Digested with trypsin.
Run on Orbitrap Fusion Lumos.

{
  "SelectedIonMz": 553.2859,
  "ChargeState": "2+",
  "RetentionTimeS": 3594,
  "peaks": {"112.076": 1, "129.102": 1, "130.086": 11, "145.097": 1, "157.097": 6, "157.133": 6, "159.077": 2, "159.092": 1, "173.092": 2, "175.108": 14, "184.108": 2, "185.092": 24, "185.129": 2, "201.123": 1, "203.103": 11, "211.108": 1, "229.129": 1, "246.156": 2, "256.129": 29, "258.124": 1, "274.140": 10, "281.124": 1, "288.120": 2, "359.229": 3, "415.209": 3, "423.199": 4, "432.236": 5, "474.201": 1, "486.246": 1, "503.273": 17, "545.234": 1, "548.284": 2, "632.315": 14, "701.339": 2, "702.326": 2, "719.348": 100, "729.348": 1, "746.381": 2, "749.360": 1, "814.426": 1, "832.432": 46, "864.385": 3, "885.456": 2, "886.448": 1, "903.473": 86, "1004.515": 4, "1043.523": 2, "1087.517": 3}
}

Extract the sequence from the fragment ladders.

Precursor (2+) at m/z 553.2859: neutral mass 1104.557 Da.

y ions: C-terminus first, starting mass water plus a proton (19.018):
y2 246.156: +227.138 = a gap that fits A + R, or L/I + N, or Q + V (order open)
y3 432.236: +186.080 = W
y4 503.273: +71.037 = A
y5 632.315: +129.042 = E
y6 719.348: +87.033 = S
y7 832.432: +113.084 = L/I
y8 903.473: +71.041 = A
y9 1004.515: +101.042 = T
Step from the final y ion to the whole peptide (MH+): 101.05 = T

b ions, from the N-terminus, starting at a proton (1.007):
b2 203.103: +202.096 = a gap that fits A + M, or T + T (order open)
b3 274.140: +71.037 = A

Result: TTALSEAW(227.138 Da), incomplete where a mass is shown. Leu and Ile weigh the same, so both are written L.

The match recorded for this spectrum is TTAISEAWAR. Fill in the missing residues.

The gap of 227.138 is AR, calculated 227.138.
Total: 1104.556 Da calculated, 1104.557 Da from the precursor.

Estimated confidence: very high, 99%
Ions assigned:
145.10	int. TA-CO
157.13	int. AI-CO
159.09	immonium W
173.09	int. TA
175.11	a2
185.09	b2-H2O
185.13	int. AI
201.12	int. IS
203.10	b2
229.13	y2-NH3
246.16	y2
256.13	b3-H2O
258.12	int. AW
274.14	b3
288.12	int. SEA
415.21	y3-NH3
432.24	y3
474.20	int. SEAW
486.25	y4-NH3
503.27	y4
632.32	y5
701.34	y6-H2O
702.33	y6-NH3
719.35	y6
814.43	y7-H2O
832.43	y7
885.46	y8-H2O
886.45	y8-NH3
903.47	y8
1004.52	y9